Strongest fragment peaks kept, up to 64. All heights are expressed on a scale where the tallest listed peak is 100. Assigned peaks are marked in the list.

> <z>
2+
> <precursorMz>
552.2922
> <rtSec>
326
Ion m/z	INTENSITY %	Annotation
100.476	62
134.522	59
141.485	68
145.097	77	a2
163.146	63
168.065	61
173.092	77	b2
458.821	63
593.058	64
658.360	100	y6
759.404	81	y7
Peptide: TAATTGNNVVR
Confidence: 0.90
Could also be: none close
Elemental formula: C44H78N16O17 | Share of listed intensity explained: 43% | Taxon: Eubacterium maltosivorans | Order not shown by the fragments: T1-A2, A3-T4, G6-R11

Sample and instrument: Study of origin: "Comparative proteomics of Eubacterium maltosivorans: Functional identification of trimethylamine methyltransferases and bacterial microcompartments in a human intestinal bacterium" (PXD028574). The sample comes from Eubacterium maltosivorans. Protease used: trypsin. Run on Orbitrap Exploris 480, fragmented with HCD.